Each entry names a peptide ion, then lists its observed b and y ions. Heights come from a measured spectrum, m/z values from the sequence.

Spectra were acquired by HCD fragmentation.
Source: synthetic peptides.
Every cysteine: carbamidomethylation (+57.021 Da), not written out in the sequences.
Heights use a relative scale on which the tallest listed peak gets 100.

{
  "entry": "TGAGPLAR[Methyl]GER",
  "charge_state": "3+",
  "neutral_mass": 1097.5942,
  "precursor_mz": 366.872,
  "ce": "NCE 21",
  "peaks": [[159.076, 18, "b2"], [175.119, 2, "y1"], [230.114, 4, "b3"], [406.741, 15, "y7++"], [435.251, 51, "y8++"], [470.770, 86, "y9++"], [499.281, 100, "y10++"]]
}

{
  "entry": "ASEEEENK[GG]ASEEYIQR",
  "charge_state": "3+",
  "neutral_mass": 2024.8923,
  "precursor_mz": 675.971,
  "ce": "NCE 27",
  "peaks": [[159.076, 25, "b2"], [175.119, 13, "y1"], [288.119, 8, "b3"], [290.166, 3, "y4++"], [303.178, 26, "y2"], [416.262, 33, "y3"], [417.162, 12, "b4"], [462.725, 3, "y7++"], [516.217, 7, "b8++"], [546.204, 7, "b5"], [551.736, 3, "b9++"], [579.325, 54, "y4"], [619.312, 13, "y9++"], [659.773, 1, "b11++"], [675.247, 3, "b6"], [676.334, 21, "y10++"], [708.367, 58, "y5"], [724.295, 2, "b12++"], [740.855, 10, "y11++"], [789.290, 7, "b7"], [805.376, 17, "y12++"], [837.410, 39, "y6"], [869.898, 23, "y13++"], [924.442, 100, "y7"], [926.398, 6, "b15++"], [934.419, 20, "y14++"], [977.935, 12, "y15++"], [995.479, 53, "y8"], [1031.428, 10, "b8"], [1102.465, 6, "b9"], [1189.497, 2, "b10"], [1237.617, 4, "y9"], [1318.539, 2, "b11"], [1351.660, 3, "y10"], [1447.582, 1, "b12"]]
}

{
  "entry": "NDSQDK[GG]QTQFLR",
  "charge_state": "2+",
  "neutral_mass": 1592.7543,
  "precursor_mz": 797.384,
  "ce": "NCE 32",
  "peaks": [[175.119, 40, "y1"], [230.077, 48, "b2"], [288.203, 38, "y2"], [317.109, 16, "b3"], [435.271, 51, "y3"], [517.791, 9, "y7++"], [560.195, 11, "b5"], [563.330, 47, "y4"], [664.378, 100, "y5"], [682.849, 15, "y10++"], [740.363, 43, "y11++"], [792.436, 97, "y6"], [1034.574, 56, "y7"], [1149.601, 87, "y8"], [1277.660, 26, "y9"], [1364.692, 16, "y10"]]
}

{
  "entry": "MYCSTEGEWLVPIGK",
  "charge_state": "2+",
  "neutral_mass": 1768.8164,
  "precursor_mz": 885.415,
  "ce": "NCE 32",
  "peaks": [[147.113, 2, "y1"], [204.134, 28, "y2"], [295.111, 8, "b2"], [317.218, 6, "y3"], [414.271, 100, "y4"], [455.142, 8, "b3"], [513.340, 10, "y5"], [626.424, 3, "y6"], [812.503, 4, "y7"], [958.328, 1, "b8"], [998.567, 5, "y9"], [1127.609, 2, "y10"], [1144.407, 1, "b9"], [1228.657, 2, "y11"], [1257.491, 2, "b10"], [1315.689, 3, "y12"], [1356.560, 1, "b11"], [1475.720, 2, "y13"]]
}

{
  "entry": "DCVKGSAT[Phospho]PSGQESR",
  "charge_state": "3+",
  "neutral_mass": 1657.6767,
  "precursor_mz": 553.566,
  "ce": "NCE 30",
  "peaks": [[175.119, 6, "y1"], [262.151, 28, "y2"], [276.065, 38, "b2"], [375.133, 12, "b3"], [380.683, 100, "y7++"], [391.194, 20, "y3"], [519.252, 18, "y4"], [576.274, 91, "y5"], [642.783, 6, "y12++"], [647.282, 11, "b6"], [663.306, 97, "y6"], [692.317, 21, "y13++"], [718.319, 20, "b7"], [760.358, 51, "y7"]]
}

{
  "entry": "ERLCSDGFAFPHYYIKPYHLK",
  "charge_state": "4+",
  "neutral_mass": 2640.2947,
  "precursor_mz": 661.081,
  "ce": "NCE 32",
  "peaks": [[147.113, 19, "y1"], [260.197, 13, "y2"], [286.151, 7, "b2"], [329.190, 13, "y5++"], [381.166, 3, "b6++"], [393.237, 2, "y6++"], [397.256, 16, "y3"], [399.235, 5, "b3"], [409.677, 5, "b7++"], [454.584, 2, "y10+++"], [483.211, 6, "b8++"], [486.935, 15, "y11+++"], [518.729, 3, "b9++"], [535.957, 4, "y12+++"], [559.266, 15, "b4"], [560.319, 4, "y4"], [612.842, 10, "y9++"], [627.666, 2, "y15+++"], [646.298, 10, "b5"], [657.372, 68, "y5"], [681.372, 44, "y10++"], [709.320, 13, "b12++"], [729.898, 100, "y11++"], [748.363, 2, "y18+++"], [761.325, 29, "b6"], [785.467, 16, "y6"], [790.851, 9, "b13++"], [794.709, 2, "b19+++"], [803.432, 21, "y12++"], [818.346, 83, "b7"], [832.404, 4, "b20+++"], [838.951, 33, "y13++"], [872.383, 10, "b14++"], [898.551, 8, "y7"], [912.485, 7, "y14++"], [928.925, 2, "b15++"], [940.996, 8, "y15++"], [965.415, 29, "b8"], [992.972, 2, "b16++"], [998.509, 3, "y16++"], [1036.452, 38, "b9"], [1061.614, 23, "y8"], [1183.520, 11, "b10"], [1224.678, 23, "y9"], [1361.736, 4, "y10"], [1458.789, 4, "y11"]]
}

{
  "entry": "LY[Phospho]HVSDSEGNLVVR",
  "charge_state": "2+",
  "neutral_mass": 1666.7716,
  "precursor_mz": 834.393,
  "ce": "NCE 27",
  "peaks": [[175.119, 9, "y1"], [274.187, 7, "y2"], [357.121, 5, "b2"], [373.256, 7, "y3"], [486.340, 4, "y4"], [494.180, 56, "b3"], [591.727, 1, "b10++"], [593.248, 42, "b4"], [600.383, 2, "y5"], [648.269, 1, "b11++"], [656.336, 95, "y12++"], [657.404, 13, "y6"], [680.280, 9, "b5"], [777.851, 18, "y13++"], [786.447, 7, "y7"], [795.307, 19, "b6"], [873.479, 29, "y8"], [882.339, 3, "b7"], [988.506, 19, "y9"], [1011.382, 7, "b8"], [1068.403, 1, "b9"], [1075.538, 100, "y10"], [1174.606, 33, "y11"], [1182.446, 3, "b10"], [1295.530, 4, "b11"], [1311.665, 5, "y12"], [1394.599, 4, "b12"], [1493.667, 3, "b13"]]
}

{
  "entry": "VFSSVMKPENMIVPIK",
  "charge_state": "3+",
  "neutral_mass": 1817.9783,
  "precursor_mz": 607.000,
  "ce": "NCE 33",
  "peaks": [[147.113, 32, "y1"], [247.144, 38, "b2"], [260.197, 9, "y2"], [334.176, 7, "b3"], [357.250, 100, "y3"], [421.208, 2, "b4"], [456.318, 19, "y4"], [472.268, 1, "y8++"], [520.794, 8, "y9++"], [560.279, 1, "b10++"], [569.402, 5, "y5"], [584.842, 16, "y10++"], [650.362, 17, "y11++"], [699.896, 7, "y12++"], [700.443, 3, "y6"], [743.412, 16, "y13++"], [779.412, 10, "b7"], [780.402, 2, "b14++"], [786.928, 47, "y14++"], [814.486, 5, "y7"], [860.462, 14, "y15++"], [1040.581, 69, "y9"], [1168.676, 10, "y10"], [1299.716, 6, "y11"], [1363.675, 3, "b12"]]
}

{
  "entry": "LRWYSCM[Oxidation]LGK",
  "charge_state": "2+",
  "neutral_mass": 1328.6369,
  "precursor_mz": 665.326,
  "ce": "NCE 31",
  "peaks": [[147.113, 38, "y1"], [204.134, 100, "y2"], [270.192, 17, "b2"], [317.218, 33, "y3"], [507.220, 8, "b7++"], [619.335, 22, "b4"], [706.367, 18, "b5"], [711.316, 8, "y6"], [866.398, 35, "b6"], [1013.433, 50, "b7"], [1060.459, 20, "y8"], [1126.517, 23, "b8"], [1183.539, 24, "b9"]]
}

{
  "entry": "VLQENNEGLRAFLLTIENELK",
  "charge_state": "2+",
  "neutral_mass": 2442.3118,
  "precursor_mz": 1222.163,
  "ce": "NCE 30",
  "peaks": [[147.113, 52, "y1"], [213.160, 15, "b2"], [260.197, 100, "y2"], [341.218, 21, "b3"], [389.239, 36, "y3"], [470.261, 8, "b4"], [503.282, 85, "y4"], [612.820, 10, "b11++"], [632.325, 95, "y5"], [686.354, 11, "b12++"], [742.896, 25, "b13++"], [745.409, 36, "y6"], [846.457, 79, "y7"], [849.962, 11, "b15++"], [959.541, 25, "y8"], [971.026, 13, "b17++"], [987.536, 41, "y17++"], [1052.058, 8, "y18++"], [1072.625, 15, "y9"], [1092.568, 51, "b19++"], [1116.087, 10, "y19++"], [1153.596, 28, "b10"], [1172.629, 10, "y20++"], [1219.693, 11, "y10"], [1224.633, 13, "b11"], [1290.730, 8, "y11"], [1371.702, 41, "b12"], [1484.786, 38, "b13"], [1597.870, 57, "b14"], [1698.917, 8, "b15"], [1812.001, 10, "b16"]]
}

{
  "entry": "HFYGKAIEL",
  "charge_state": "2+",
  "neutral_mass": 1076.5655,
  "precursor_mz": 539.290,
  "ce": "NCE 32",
  "peaks": [[132.102, 30, "y1"], [261.145, 8, "y2"], [285.135, 100, "b2"], [352.679, 23, "b6++"], [409.221, 19, "b7++"], [448.198, 10, "b3"], [473.743, 18, "b8++"], [505.219, 15, "b4"], [573.361, 9, "y5"], [630.382, 8, "y6"], [633.314, 23, "b5"], [704.352, 33, "b6"], [793.445, 25, "y7"], [817.436, 20, "b7"], [940.514, 15, "y8"]]
}